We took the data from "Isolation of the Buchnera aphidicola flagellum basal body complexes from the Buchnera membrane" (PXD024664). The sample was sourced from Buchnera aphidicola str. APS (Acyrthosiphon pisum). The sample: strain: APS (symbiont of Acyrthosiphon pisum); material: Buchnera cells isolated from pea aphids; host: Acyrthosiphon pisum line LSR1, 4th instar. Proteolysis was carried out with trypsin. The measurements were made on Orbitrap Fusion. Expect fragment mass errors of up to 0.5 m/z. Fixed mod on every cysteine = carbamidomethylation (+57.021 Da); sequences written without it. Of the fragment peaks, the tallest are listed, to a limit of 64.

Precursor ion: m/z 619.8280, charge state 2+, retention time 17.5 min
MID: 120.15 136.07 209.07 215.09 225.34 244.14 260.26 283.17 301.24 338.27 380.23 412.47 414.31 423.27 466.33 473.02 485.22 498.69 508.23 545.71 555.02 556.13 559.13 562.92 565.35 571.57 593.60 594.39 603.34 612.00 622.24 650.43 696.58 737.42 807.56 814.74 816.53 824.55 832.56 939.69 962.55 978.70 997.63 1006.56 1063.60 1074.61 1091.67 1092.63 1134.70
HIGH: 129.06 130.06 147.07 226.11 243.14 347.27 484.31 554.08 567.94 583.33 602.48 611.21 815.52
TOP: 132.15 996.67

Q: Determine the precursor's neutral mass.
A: First m/z − 1.00728, then × 2: 1237.641 Da.

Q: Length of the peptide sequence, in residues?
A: It contains 11 residues.

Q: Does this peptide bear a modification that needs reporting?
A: No reportable modification.

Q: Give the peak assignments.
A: y1+ at 147.07 | y2+ at 260.26 | y3+ at 347.27 | y4+ at 484.31 | y5+ at 583.33 | y6+ at 696.58 | y7+ at 824.55 | y8+ at 939.69 | y9+ at 996.67 | y10++ at 562.92 | b2+ at 243.14 | b10+ at 1092.63 | y1-H2O+ at 129.06 | y4-H2O+ at 466.33 | y5-H2O+ at 565.35 | b2-NH3+ at 226.11 | b3-NH3+ at 283.17 | b7-H2O+ at 737.42 | b9-NH3+ at 962.55 | b10-H2O+ at 1074.61 | a2+ at 215.09 | parent-H2O++ at 611.21 | y4+ iso1 at 485.22 | y9+ iso1 at 997.63

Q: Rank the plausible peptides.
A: NQGDQLVHSIK
Certainty: high

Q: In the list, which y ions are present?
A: y1, y2, y3, y4, y5, y6, y7, y8, y9 and y10.

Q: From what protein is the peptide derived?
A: Chaperone protein DnaK (dnaK, O32464), residues 537 to 547.